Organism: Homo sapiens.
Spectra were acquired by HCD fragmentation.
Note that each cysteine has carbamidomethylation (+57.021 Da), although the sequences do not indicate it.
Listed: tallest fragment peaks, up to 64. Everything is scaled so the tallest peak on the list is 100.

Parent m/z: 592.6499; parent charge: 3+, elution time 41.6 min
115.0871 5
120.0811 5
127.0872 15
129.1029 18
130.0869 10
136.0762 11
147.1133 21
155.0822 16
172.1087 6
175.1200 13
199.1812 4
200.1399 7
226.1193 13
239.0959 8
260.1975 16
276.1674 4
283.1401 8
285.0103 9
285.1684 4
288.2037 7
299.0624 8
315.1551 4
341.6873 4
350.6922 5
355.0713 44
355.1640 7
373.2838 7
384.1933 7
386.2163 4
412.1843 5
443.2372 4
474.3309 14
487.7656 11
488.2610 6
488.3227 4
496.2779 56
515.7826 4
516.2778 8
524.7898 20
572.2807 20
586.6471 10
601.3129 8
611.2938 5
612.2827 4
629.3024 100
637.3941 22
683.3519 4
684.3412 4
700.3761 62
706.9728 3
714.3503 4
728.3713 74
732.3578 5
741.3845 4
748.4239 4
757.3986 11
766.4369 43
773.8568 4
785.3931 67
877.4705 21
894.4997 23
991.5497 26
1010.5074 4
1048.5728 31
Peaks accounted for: 147.1133 [y1+], 260.1975 [y2+], 373.2838 [y3+], 474.3309 [y4+], 637.3941 [y5+], 766.4369 [y6+], 894.4997 [y7+], 991.5497 [y8+], 496.2779 [y8++], 1048.5728 [y9+], 524.7898 [y9++], 285.1684 [b2+], 386.2163 [b3+], 443.2372 [b4+], 572.2807 [b5+], 629.3024 [b6+], 315.1551 [b6++], 728.3713 [b7+], 785.3931 [b8+], 1010.5074 [b10+], 129.1029 [y1-H2O+], 130.0869 [y1-NH3+], 748.4239 [y6-H2O+], 877.4705 [y7-NH3+], 487.7656 [y8-NH3++], 515.7826 [y9-H2O++], 516.2778 [y9-NH3++], 611.2938 [b6-H2O+], 384.1933 [b8-H2O++], 700.3761 [a7+], 757.3986 [a8+], 586.6471 [p-H2O+++], 127.0872 [int. GP-CO], 155.0822 [int. GP], 226.1193 [int. PQ], 283.1401 [int. GPQ], 355.1640 [int. PQE], 412.1843 [int. GPQE], 732.3578 [int. PQEYTL], 136.0762 [imm Y]
Peptide matches:
- RQTGEGVGPQEYTLLK	very strong
Modifications: none; Share of listed intensity explained: 82%; Protein's organism: Homo sapiens; Precursor neutral mass: 1774.928 Da